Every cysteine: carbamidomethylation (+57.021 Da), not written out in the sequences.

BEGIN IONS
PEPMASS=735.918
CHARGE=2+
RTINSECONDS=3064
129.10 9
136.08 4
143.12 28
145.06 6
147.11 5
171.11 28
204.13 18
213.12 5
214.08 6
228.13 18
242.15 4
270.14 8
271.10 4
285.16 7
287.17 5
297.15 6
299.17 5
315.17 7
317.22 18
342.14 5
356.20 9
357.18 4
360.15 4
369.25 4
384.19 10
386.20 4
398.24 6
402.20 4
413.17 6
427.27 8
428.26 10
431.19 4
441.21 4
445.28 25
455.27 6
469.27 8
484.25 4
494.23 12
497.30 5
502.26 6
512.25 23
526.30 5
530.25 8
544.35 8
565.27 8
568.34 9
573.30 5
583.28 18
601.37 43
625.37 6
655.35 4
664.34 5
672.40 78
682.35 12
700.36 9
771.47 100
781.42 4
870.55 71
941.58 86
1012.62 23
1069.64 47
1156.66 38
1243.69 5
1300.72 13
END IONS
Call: GLGSSGAAVVAGVQLGK 99%
Modifications: none | Elemental formula: C63H111N19O21 | Monoisotopic mass: 1469.8202 Da | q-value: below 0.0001 | Source protein: Homoserine kinase (SMACR_07850, A0A8S8ZLQ3) | Measured neutral mass: 1469.821 Da | Stretches of unproven order: G1-L2
Fragment annotation:
y8	771.47
y10	941.58
y7	672.40
y9	870.55
y12	1069.64
y6	601.37
y13	1156.66
a2	143.12
b2	171.11
y4	445.28
y11	1012.62
b7-18	512.25
y3	317.22
b8-18	583.28
b3	228.13
y2	204.13
y15	1300.72
b9-18	682.35
b5-18	384.19
b9	700.36
int. AGVQ	356.20
y1-18	129.10
b7	530.25
y5	544.35
b4	315.17
int. GVQ	285.16
int. GVQL	398.24
a7	502.26
int. GS	145.06
b4-18	297.15
int. QLG	299.17
y14	1243.69
y1	147.11
a4	287.17
b10-18	781.42
b6-18	441.21
int. QL	242.15
b5	402.20

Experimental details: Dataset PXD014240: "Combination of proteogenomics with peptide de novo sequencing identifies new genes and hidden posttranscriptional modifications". The material is from Sordaria macrospora. The digestion used trypsin.